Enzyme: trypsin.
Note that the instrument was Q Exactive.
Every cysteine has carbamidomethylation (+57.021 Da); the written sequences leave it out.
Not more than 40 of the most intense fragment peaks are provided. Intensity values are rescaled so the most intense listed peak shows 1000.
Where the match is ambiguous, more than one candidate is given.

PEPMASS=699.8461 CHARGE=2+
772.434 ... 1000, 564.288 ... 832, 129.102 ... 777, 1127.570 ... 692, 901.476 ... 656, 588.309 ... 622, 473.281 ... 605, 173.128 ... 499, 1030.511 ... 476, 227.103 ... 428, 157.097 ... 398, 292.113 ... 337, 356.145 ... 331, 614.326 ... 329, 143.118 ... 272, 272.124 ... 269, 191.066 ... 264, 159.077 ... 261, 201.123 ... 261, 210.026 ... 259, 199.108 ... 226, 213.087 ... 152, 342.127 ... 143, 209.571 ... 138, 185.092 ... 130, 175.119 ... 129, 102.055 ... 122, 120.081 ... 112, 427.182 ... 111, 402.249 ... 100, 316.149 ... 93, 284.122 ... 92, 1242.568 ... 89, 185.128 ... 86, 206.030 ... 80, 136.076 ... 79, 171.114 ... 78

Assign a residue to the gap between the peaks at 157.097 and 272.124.
Delta = 115.027; match: aspartate (D) (residue mass 115.027).

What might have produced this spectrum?
1. GVDPEEALDAGVAR (firm)

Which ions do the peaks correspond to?
175.119 -> y1, 402.249 -> y4, 473.281 -> y5, 588.309 -> y6, 772.434 -> y8, 901.476 -> y9, 1030.511 -> y10, 1127.570 -> y11, 564.288 -> y11^2+, 157.097 -> b2, 272.124 -> b3, 129.102 -> a2, 143.118 -> internal-VA-28, 171.114 -> internal-VA, 185.092 -> internal-DP-28, 185.128 -> internal-AL, 199.108 -> internal-PE-28, 213.087 -> internal-DP, 227.103 -> internal-PE, 342.127 -> internal-DPE, 356.145 -> internal-PEE, 427.182 -> internal-PEEA, 102.055 -> immonium E

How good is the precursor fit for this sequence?
The deviation from the calculated m/z of 699.8466 is -0.7 ppm.